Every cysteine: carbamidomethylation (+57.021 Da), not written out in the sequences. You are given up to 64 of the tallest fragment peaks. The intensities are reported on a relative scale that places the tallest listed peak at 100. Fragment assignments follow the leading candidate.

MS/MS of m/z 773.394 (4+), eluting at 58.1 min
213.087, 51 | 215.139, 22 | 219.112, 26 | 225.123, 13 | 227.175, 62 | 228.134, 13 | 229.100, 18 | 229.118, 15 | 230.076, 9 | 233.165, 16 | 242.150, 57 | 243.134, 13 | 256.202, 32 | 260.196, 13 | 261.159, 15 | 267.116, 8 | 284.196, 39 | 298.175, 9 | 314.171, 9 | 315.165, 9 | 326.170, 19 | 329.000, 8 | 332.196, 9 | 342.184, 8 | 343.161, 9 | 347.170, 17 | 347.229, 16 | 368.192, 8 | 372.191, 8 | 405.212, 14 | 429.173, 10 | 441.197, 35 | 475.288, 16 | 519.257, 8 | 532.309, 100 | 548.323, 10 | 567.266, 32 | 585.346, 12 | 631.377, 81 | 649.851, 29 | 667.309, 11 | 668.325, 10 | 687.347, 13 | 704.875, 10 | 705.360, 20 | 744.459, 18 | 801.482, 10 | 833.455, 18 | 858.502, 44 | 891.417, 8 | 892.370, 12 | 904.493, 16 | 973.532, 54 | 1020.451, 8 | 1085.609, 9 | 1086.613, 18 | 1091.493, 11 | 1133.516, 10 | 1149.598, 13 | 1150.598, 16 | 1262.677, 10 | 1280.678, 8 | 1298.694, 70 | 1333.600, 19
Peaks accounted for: y2 +LK 260.196 | y3 +S 347.229 | y5 +GA 475.288 | y6 +G 532.309 | y7 +V 631.377 | y8 +L 744.459 | y9 +G 801.482 | y10 +G 858.502 | y11 +D 973.532 | y12 +I 1086.613 | y14 +PD 1298.694 | y14²⁺ 649.851 | b2 +IQ 242.150 | b3 +Y 405.212 | b5 +GG 519.257 | b7 +SV 705.360 | b9 +N(+0.98)A 891.417 | b12 +GNA 1133.516 | b14 +AE 1333.600 | y14-H2O 1280.678 | y15-H2O²⁺ 704.875 | b2-NH3 225.123 | b7-H2O 687.347 | internal PD 213.087 | internal EL-CO 215.139 | internal FA 219.112 | internal GGL 228.134 | internal DI 229.118 | internal DGG 230.076 | internal LF-CO 233.165 | internal EL 243.134 | internal LF 261.159 | internal AEL 314.171 | internal PDI 326.170 | internal LFA 332.196 | internal VN(+0.98)AG 343.161 | internal FAQ 347.170 | internal PDID 441.197
Putative peptide: IQYGGSVN(+0.98)AGNAAELFAQPDIDGGLVGGASLK
Certainty: leaning, 80%
Close rivals: IQYGGSVNAGN(+0.98)AAELFAQPDIDGGLVGGASLK (doubtful, 15%)
Protein: Triosephosphate isomerase (tpiA, C7GDN1)

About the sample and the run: This one is from Roseburia intestinalis L1-82. Recorded for this sample: strain: L1-82; genome: PRJNA30005; medium: YCFA with 0.5% glucose; time: mid-exponential phase. Enzyme: trypsin. Data were collected with HCD fragmentation on Q Exactive.